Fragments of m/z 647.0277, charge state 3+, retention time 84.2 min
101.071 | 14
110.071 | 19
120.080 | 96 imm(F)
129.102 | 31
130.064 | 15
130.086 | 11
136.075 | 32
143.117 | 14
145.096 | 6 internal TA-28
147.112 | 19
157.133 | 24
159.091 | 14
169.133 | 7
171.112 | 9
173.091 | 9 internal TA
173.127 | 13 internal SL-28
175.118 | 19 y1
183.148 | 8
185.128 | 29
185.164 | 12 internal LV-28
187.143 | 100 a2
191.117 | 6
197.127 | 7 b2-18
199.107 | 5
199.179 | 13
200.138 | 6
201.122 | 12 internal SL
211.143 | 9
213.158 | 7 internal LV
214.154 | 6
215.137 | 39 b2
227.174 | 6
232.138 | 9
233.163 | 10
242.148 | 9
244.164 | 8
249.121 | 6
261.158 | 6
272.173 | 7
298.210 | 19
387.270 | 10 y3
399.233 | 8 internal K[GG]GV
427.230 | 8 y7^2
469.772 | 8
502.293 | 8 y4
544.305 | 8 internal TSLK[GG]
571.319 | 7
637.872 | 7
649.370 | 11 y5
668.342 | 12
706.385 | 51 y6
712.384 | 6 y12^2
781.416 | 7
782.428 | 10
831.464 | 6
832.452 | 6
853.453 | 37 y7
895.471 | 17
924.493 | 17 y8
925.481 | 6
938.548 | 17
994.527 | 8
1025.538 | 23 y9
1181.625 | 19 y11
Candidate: TLTSLK[GG]GVTAFGFDLVR
Confidence in the match: 99%
PTMs: a diglycine remnant of ubiquitin on K6 | Error: +2.0 ppm | Explained intensity: 52% | Bond coverage: 11 of 16 | Measured neutral mass: 1938.061 Da | Residues whose order the peaks leave open: T1-L2, T3-L5, G7-V8, L15-V16

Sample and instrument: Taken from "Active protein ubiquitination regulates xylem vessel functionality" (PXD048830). The sample originates from Arabidopsis thaliana. Sample conditions: material: seedling; treatment: dexamethasone (DEX); dose: 10 uM; time: 6 h; medium: Murashige and Skoog medium; extract: ubiquitin remnant (K-ε-GG) peptide immunoprecipitation. The proteins were cleaved with trypsin. Mass spectrometer: Q Exactive Plus. Fragmentation method: HCD.